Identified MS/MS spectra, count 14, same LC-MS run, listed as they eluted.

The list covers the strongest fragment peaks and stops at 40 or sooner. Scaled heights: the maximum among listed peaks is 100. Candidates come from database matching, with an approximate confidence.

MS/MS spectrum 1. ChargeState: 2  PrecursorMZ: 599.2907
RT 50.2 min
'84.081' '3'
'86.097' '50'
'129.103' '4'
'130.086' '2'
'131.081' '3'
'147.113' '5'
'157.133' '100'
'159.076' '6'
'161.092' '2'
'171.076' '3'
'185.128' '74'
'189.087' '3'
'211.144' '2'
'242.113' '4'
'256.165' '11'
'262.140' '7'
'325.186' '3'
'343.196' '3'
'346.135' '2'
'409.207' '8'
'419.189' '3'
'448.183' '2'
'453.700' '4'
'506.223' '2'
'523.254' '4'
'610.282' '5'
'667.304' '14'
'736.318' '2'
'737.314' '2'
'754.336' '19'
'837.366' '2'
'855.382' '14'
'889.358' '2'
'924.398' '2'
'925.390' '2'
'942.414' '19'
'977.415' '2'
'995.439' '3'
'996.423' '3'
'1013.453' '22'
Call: ALASTSGSNFDK [0.99]
Backbone bonds with an ion: 10 of 11 | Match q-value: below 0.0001 | Protein: Apyrase (LOC100784833, A0A368UK88) | Neutral mass: 1196.567 Da
Explained peaks: 147.11 y1, 262.14 y2, 409.21 y3, 523.25 y4, 610.28 y5, 667.30 y6, 754.34 y7, 855.38 y8, 942.41 y9, 1013.45 y10, 185.13 b2, 256.17 b3, 343.20 b4, 129.10 y1-H2O, 130.09 y1-NH3, 506.22 y4-NH3, 736.32 y7-H2O, 737.31 y7-NH3, 837.37 y8-H2O, 419.19 y8-H2O(2+), 924.40 y9-H2O, 925.39 y9-NH3, 995.44 y10-H2O, 996.42 y10-NH3, 325.19 b4-H2O, 157.13 a2, 131.08 int(AS-CO), 159.08 int(AS), 161.09 int(ST-CO), 171.08 int(ST-H2O), 189.09 int(ST), 346.14 int(SGSN), 84.08 immonium K-NH3, 86.10 immonium L/I

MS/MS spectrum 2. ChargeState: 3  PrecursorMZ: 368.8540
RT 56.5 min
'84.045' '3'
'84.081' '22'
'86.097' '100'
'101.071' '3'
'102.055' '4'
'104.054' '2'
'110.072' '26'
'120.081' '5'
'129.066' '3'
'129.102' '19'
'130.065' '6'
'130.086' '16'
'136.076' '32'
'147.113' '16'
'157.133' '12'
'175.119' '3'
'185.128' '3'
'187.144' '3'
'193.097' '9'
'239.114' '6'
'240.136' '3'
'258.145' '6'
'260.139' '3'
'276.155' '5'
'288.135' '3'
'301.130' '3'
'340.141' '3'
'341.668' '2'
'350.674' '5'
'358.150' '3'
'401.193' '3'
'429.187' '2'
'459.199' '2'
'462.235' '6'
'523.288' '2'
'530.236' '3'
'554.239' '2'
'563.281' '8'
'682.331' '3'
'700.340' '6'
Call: LAGYHTWEK [0.99]
Backbone bonds with an ion: 6 of 8 | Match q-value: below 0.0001 | Neutral mass: 1103.540 Da
Explained peaks: 147.11 y1, 276.16 y2, 462.24 y3, 563.28 y4, 700.34 y5, 350.67 y5(2+), 185.13 b2, 129.10 y1-H2O, 130.09 y1-NH3, 258.15 y2-H2O, 682.33 y5-H2O, 341.67 y5-H2O(2+), 157.13 a2, 101.07 int(AG-CO), 129.07 int(AG), 239.11 int(HT), 260.14 int(TW-CO), 288.14 int(TW), 301.13 int(YH), 358.15 int(GYH), 429.19 int(AGYH), 459.20 int(GYHT), 554.24 int(HTWE), 84.05 immonium E-H2O, 84.08 immonium K-NH3, 86.10 immonium L/I, 102.06 immonium E, 110.07 immonium H, 136.08 immonium Y

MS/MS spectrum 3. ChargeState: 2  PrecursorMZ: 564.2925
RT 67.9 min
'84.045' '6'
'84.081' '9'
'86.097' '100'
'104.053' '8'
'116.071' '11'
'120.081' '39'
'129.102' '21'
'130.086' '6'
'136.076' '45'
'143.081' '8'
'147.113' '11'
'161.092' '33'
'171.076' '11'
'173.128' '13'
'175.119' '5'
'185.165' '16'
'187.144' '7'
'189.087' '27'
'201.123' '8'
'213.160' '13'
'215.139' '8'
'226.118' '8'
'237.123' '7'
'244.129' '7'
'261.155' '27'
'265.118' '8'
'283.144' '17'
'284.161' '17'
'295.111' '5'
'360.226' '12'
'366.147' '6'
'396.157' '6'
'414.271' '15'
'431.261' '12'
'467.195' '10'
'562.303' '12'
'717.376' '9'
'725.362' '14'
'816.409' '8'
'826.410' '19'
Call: TSLTYMAVNK [0.99]
Backbone bonds with an ion: 8 of 9 | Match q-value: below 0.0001 | Neutral mass: 1126.570 Da
Explained peaks: 147.11 y1, 261.16 y2, 360.23 y3, 431.26 y4, 562.30 y5, 725.36 y6, 826.41 y7, 189.09 b2, 129.10 y1-H2O, 130.09 y1-NH3, 244.13 y2-NH3, 171.08 b2-H2O, 284.16 b3-H2O, 161.09 a2, 173.13 int(SL-CO), 187.14 int(LT-CO), 201.12 int(SL), 215.14 int(LT), 237.12 int(TY-CO), 265.12 int(TY), 295.11 int(YM), 366.15 int(YMA), 396.16 int(TYM), 467.20 int(TYMA), 84.08 immonium K-NH3, 86.10 immonium L/I, 104.05 immonium M, 136.08 immonium Y

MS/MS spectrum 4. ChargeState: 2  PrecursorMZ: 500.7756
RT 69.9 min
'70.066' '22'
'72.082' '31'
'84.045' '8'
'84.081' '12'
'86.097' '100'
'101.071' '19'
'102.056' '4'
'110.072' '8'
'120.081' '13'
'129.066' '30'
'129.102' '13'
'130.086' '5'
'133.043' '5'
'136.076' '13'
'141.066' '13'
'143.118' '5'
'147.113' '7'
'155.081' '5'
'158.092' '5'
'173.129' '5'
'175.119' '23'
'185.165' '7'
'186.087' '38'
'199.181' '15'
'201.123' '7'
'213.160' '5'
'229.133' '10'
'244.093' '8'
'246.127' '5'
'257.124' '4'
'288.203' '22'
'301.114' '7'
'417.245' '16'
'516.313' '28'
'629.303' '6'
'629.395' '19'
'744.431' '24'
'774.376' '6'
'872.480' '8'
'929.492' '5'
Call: AGGADLVEIR [0.99]
Backbone bonds with an ion: 8 of 9 | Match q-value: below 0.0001 | Protein: Uncharacterized protein (LOC100811217, A0A0R0LCZ4) | Neutral mass: 999.537 Da
Explained peaks: 175.12 y1, 288.20 y2, 417.25 y3, 516.31 y4, 629.40 y5, 744.43 y6, 872.48 y8, 129.07 b2, 186.09 b3, 257.12 b4, 101.07 a2, 158.09 a3, 185.17 int(LV-CO), 213.16 int(LV), 244.09 int(GAD), 301.11 int(GGAD), 72.08 immonium V, 84.05 immonium E-H2O, 86.10 immonium L/I, 102.06 immonium E

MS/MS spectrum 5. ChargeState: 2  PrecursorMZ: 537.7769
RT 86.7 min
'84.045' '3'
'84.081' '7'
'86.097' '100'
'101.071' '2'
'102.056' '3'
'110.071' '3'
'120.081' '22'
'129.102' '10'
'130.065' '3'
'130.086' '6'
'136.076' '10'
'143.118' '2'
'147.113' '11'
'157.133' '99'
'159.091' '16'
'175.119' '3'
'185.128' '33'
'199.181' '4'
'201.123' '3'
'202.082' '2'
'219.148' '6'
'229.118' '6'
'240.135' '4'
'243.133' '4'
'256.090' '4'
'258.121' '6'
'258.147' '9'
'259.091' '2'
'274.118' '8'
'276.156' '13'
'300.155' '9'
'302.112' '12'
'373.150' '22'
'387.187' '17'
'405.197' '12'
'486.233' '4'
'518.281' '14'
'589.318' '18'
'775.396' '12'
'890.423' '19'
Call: ALDWAIEEK [0.99]
Backbone bonds with an ion: 7 of 8 | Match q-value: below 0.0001 | Neutral mass: 1073.539 Da
Explained peaks: 147.11 y1, 276.16 y2, 405.20 y3, 518.28 y4, 589.32 y5, 775.40 y6, 890.42 y7, 185.13 b2, 300.16 b3, 486.23 b4, 129.10 y1-H2O, 130.09 y1-NH3, 258.15 y2-H2O, 387.19 y3-H2O, 157.13 a2, 201.12 int(LD-CO), 229.12 int(LD), 243.13 int(IE), 258.12 int(WA), 259.09 int(EE), 274.12 int(DW-CO), 302.11 int(DW), 373.15 int(DWA), 84.05 immonium E-H2O, 84.08 immonium K-NH3, 86.10 immonium L/I, 102.06 immonium E, 159.09 immonium W

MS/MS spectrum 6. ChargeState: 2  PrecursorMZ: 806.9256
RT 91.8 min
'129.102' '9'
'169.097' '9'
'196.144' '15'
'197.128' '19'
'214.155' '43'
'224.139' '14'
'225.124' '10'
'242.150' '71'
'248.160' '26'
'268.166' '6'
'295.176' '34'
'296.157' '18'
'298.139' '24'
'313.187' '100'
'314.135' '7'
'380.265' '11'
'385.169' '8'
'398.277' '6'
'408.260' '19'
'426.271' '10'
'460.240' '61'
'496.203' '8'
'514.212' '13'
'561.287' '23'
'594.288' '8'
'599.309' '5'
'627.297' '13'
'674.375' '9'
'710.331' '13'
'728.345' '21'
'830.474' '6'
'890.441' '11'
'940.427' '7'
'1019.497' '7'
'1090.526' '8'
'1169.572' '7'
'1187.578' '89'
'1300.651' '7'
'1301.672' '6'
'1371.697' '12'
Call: QLALPAESELTPDTK [0.99]
Backbone bonds with an ion: 10 of 14 | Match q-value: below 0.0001 | Neutral mass: 1611.837 Da
Explained peaks: 248.16 y2, 460.24 y4, 561.29 y5, 674.38 y6, 890.44 y8, 1019.50 y9, 1090.53 y10, 1187.58 y11, 594.29 y11(2+), 1300.65 y12, 1371.70 y13, 242.15 b2, 313.19 b3, 426.27 b4, 129.10 y1-H2O, 1169.57 y11-H2O, 224.14 b2-H2O, 225.12 b2-NH3, 295.18 b3-H2O, 296.16 b3-NH3, 408.26 b4-H2O, 214.16 a2, 398.28 a4, 169.10 int(PA), 298.14 int(PAE), 314.14 int(TPD), 385.17 int(PAES), 514.21 int(PAESE), 627.30 int(PAESEL)

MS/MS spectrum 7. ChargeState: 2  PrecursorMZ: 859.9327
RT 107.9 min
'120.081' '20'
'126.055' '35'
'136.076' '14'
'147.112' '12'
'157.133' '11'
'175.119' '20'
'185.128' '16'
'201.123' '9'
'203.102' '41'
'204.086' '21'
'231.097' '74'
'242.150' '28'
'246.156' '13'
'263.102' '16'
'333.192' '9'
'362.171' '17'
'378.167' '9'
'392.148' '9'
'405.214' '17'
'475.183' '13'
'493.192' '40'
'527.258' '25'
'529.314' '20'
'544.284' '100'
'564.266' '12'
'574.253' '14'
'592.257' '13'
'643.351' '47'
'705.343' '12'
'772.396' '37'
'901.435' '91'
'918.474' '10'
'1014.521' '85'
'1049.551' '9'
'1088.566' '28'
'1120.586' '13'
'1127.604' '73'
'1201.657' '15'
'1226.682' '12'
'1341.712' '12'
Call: TEFDVLIEEVPSNAR [0.99]
Backbone bonds with an ion: 11 of 14 | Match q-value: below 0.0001 | Protein: 50S ribosomal protein L12, chloroplastic (LOC100800454, I1LPI1) | Neutral mass: 1717.851 Da
Explained peaks: 175.12 y1, 246.16 y2, 544.28 y5, 643.35 y6, 772.40 y7, 901.44 y8, 1014.52 y9, 1127.60 y10, 1226.68 y11, 1341.71 y12, 231.10 b2, 378.17 b3, 493.19 b4, 592.26 b5, 705.34 b6, 527.26 y5-NH3, 475.18 b4-H2O, 574.25 b5-H2O, 203.10 a2, 564.27 a5, 263.10 int(FD), 362.17 int(FDV), 392.15 int(EFD), 120.08 immonium F

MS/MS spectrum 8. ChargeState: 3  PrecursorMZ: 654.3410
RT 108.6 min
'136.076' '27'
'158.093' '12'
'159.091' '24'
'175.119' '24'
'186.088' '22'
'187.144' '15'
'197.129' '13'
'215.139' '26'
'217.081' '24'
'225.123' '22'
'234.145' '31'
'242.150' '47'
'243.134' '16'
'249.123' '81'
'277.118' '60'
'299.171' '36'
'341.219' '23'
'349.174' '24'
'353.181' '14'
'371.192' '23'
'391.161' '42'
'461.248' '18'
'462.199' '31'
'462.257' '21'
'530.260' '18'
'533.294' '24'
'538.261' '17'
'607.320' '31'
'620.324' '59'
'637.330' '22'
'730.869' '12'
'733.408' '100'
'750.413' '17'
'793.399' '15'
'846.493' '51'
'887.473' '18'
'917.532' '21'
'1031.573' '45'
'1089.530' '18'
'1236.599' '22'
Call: IQEIQLFSDHLVAYER [0.99]
Backbone bonds with an ion: 9 of 15 | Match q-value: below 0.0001 | Protein: Prolyl endopeptidase (LOC100820540, I1NF29) | Neutral mass: 1960.001 Da
Explained peaks: 175.12 y1, 538.26 y4, 637.33 y5, 750.41 y6, 887.47 y7, 1089.53 y9, 1236.60 y10, 242.15 b2, 371.19 b3, 158.09 y1-NH3, 225.12 b2-NH3, 353.18 b3-H2O, 136.08 immonium Y
Further peaks fit a co-eluting peptide: FENAILSALDSK, 2+, precursor 654.35. Ions: 234.15 y2, 277.12 b2, 349.17 y3, 391.16 b3, 462.20 b4, 462.26 y4, 533.29 y5, 620.32 y6, 733.41 y7, 846.49 y8, 917.53 y9, 1031.57 y10

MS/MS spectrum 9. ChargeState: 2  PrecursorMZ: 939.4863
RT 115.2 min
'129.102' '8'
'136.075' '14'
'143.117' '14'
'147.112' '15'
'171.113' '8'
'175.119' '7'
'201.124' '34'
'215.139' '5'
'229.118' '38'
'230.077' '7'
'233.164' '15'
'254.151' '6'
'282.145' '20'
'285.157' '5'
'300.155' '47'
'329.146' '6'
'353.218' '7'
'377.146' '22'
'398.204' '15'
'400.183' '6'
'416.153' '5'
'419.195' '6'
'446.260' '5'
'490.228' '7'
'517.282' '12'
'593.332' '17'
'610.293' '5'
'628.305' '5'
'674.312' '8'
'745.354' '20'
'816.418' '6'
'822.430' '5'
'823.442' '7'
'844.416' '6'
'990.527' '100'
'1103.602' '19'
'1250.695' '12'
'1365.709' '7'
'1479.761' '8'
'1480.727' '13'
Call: EVAVNDFLPASAAFEAVK [0.99]
Backbone bonds with an ion: 11 of 17 | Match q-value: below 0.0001 | Protein: inorganic diphosphatase (LOC100784203, A0A0R0EZU8) | Neutral mass: 1876.958 Da
Explained peaks: 147.11 y1, 446.26 y4, 593.33 y5, 822.43 y8, 990.53 y10, 1103.60 y11, 1250.70 y12, 1365.71 y13, 1479.76 y14, 229.12 b2, 300.16 b3, 628.31 b6, 129.10 y1-H2O, 816.42 y16-H2O(2+), 282.15 b3-H2O, 610.29 b6-H2O, 201.12 a2, 143.12 int(VA-CO), 171.11 int(VA), 230.08 int(ND), 285.16 int(AVN), 329.15 int(VND), 377.15 int(NDF), 398.20 int(PASAA), 400.18 int(AVND), 419.20 int(AAFE), 490.23 int(NDFL)

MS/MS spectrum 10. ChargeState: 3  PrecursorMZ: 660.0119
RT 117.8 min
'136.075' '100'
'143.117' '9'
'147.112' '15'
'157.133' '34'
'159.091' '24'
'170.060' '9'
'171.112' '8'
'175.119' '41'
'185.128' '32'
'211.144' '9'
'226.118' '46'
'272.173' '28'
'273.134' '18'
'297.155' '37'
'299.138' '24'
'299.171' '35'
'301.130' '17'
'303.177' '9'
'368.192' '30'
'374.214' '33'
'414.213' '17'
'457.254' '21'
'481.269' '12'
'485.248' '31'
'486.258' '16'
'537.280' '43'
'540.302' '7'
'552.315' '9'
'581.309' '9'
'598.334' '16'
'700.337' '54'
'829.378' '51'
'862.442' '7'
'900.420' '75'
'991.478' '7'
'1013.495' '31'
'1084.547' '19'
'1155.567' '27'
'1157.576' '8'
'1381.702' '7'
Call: ALNWIPQAALAEYYAQR [0.99]
Backbone bonds with an ion: 14 of 16 | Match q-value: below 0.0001 | Neutral mass: 1977.014 Da
Explained peaks: 175.12 y1, 303.18 y2, 374.21 y3, 537.28 y4, 700.34 y5, 829.38 y6, 900.42 y7, 1013.50 y8, 1084.55 y9, 1155.57 y10, 185.13 b2, 299.17 b3, 485.25 b4, 598.33 b5, 581.31 b5-NH3, 157.13 a2, 457.25 a4, 211.14 int(IP), 226.12 int(PQ), 273.13 int(NW-CO), 297.16 int(PQA), 301.13 int(NW), 368.19 int(PQAA), 414.21 int(LNW), 552.32 int(PQAALA), 136.08 immonium Y, 159.09 immonium W

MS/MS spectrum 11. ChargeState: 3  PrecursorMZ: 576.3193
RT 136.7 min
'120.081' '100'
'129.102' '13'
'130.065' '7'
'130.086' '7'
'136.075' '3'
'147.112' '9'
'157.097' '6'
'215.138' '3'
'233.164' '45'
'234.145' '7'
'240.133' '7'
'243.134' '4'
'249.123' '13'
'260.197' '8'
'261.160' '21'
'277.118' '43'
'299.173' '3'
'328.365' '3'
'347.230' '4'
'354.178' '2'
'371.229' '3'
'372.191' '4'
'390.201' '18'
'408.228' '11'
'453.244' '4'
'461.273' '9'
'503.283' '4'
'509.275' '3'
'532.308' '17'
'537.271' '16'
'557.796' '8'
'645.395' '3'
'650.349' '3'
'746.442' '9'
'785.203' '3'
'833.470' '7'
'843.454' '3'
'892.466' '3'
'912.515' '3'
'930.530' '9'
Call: FIFEIFPSTLANLSK [0.99]
Backbone bonds with an ion: 13 of 14 | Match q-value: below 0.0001 | Neutral mass: 1725.936 Da
Explained peaks: 147.11 y1, 234.15 y2, 347.23 y3, 461.27 y4, 532.31 y5, 645.40 y6, 746.44 y7, 833.47 y8, 930.53 y9, 261.16 b2, 408.23 b3, 537.27 b4, 650.35 b5, 129.10 y1-H2O, 130.09 y1-NH3, 912.52 y9-H2O, 233.16 a2, 509.28 a4, 215.14 int(TL), 243.13 int(EI), 249.12 int(FE-CO), 277.12 int(FE), 299.17 int(LAN), 372.19 int(IFE-H2O), 390.20 int(IFE), 503.28 int(IFEI), 120.08 immonium F

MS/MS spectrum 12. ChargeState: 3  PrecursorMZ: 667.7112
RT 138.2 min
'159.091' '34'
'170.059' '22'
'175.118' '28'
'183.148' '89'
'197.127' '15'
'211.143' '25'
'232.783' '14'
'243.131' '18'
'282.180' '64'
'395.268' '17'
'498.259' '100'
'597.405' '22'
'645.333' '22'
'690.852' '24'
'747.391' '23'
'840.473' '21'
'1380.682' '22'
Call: IPIAILGAEIDHLFPPER [0.90]
Backbone bonds with an ion: 7 of 17 | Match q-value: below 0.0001 | Protein: Dienelactone hydrolase domain-containing protein (LOC100813473, I1M160) | Neutral mass: 2000.112 Da
Explained peaks: 175.12 y1, 498.26 y4, 645.33 y5, 1380.68 y12, 690.85 y12(2+), 747.39 y13(2+), 211.14 b2, 395.27 b4, 840.47 b16-H2O(2+), 183.15 a2, 243.13 int(EI), 282.18 int(PIA)

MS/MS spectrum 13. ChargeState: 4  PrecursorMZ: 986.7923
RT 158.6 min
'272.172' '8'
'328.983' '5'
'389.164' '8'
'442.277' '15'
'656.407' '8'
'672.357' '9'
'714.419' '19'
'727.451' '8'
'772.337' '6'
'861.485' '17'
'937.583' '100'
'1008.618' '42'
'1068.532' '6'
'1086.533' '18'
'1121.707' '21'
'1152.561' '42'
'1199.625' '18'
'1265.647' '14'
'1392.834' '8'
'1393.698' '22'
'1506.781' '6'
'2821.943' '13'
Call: LLSDKDPSETIIGSDGPSLVQTWLAAQLAPLATLGLPR [0.90]
Backbone bonds with an ion: 10 of 37 | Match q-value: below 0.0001 | Neutral mass: 3943.140 Da
Explained peaks: 272.17 y2, 442.28 y4, 656.41 y6, 727.45 y7, 937.58 y9, 1008.62 y10, 1121.71 y11, 672.36 b6, 1086.53 b10, 1199.63 b11, 1068.53 b10-H2O

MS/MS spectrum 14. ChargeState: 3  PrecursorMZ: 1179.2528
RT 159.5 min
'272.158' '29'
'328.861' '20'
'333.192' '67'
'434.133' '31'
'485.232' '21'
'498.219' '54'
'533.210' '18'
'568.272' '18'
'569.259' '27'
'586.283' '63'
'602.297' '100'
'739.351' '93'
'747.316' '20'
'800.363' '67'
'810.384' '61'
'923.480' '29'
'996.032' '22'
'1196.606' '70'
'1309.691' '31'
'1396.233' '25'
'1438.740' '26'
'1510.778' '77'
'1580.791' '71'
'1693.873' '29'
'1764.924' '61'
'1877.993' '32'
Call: TAVENAC[+57.0215]PGIVSC[+57.0215]ADILALAAEISSVLAHGPDWK [0.90]
Backbone bonds with an ion: 15 of 33 | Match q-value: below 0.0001 | Protein: Peroxidase (LOC106796332, A0A0R4J5E9) | Neutral mass: 3534.737 Da
Explained peaks: 333.19 y2, 602.30 y5, 739.35 y6, 810.38 y7, 923.48 y8, 1196.61 y11, 1309.69 y12, 1438.74 y13, 1580.79 y15, 1693.87 y16, 1764.92 y17, 1877.99 y18, 996.03 y19(2+), 272.16 b3, 586.28 b6, 498.22 b5-NH3, 568.27 b6-H2O, 569.26 b6-NH3, 434.13 int(SC[+57.0215]AD)

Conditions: Taxon: Glycine max. Experimental condition: material: leaf; setting: growth chamber, vermiculite; time: 28 days after planting. Digestion enzyme: trypsin. MS used: Q Exactive HF.